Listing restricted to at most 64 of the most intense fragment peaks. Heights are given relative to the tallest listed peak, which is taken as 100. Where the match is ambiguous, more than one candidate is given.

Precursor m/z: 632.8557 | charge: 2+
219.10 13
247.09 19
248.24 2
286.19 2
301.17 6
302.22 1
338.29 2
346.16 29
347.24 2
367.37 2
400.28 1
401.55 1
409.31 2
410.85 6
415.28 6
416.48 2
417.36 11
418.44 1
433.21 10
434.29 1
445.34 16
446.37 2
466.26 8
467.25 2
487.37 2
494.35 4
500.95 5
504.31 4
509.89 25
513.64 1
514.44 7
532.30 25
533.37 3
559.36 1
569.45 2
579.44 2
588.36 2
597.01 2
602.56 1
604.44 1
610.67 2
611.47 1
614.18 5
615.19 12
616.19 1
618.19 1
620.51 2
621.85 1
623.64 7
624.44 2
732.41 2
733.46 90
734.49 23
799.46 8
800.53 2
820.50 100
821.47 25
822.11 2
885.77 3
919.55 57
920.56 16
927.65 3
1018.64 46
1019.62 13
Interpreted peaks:
| m/z | ion |
|---|---|
| 338.29 | y2 +YR |
| 466.26 | y4 +GA |
| 579.44 | y5 +I |
| 733.46 | y7 +PG |
| 820.50 | y8 +S |
| 410.85 | y8²⁺ |
| 919.55 | y9 +V |
| 1018.64 | y10 +V |
| 509.89 | y10²⁺ |
| 247.09 | b2 +FV |
| 346.16 | b3 +V |
| 445.34 | b4 +V |
| 532.30 | b5 +S |
| 799.46 | b8 +PGI |
| 927.65 | b10 +GA |
| 500.95 | y10-H2O²⁺ |
| 514.44 | b5-H2O |
| 219.10 | a2 |
| 417.36 | a4 |
| 504.31 | a5 |
| 446.37 | b4 M+1 |
| 467.25 | y4 M+1 |
| 533.37 | b5 M+1 |
| 734.49 | y7 M+1 |
| 800.53 | b8 M+1 |
| 821.47 | y8 M+1 |
| 920.56 | y9 M+1 |
| 1019.62 | y10 M+1 |
Putative peptide: FVVVSPGIGAYR (prob. 0.99)
PTMs: none
Formula: C60H93N15O15
Monoisotopic mass: 1263.6976 Da
Precursor mass error: -0.6 ppm
Backbone bonds with an ion: 7 of 11
Species: Haloferax volcanii
Residues the ladder does not order: F1-V2, P6-G7, G9-A10, Y11-R12

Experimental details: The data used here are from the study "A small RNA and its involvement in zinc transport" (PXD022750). The biological material was derived from Haloferax volcanii. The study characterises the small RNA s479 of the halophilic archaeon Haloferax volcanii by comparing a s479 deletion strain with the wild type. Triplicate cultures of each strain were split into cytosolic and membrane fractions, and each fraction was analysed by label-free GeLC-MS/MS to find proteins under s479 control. The sample: strain: H66; genotype: wild type; material: cells; extract: cytosolic fraction; medium: Hv-Ca medium with uracil; time: exponential phase (OD650 0.6-0.74). Protein cleavage by trypsin. Instrument: LTQ Orbitrap Velos (fragmentation by CID). Expect fragment mass errors of up to 0.5 m/z.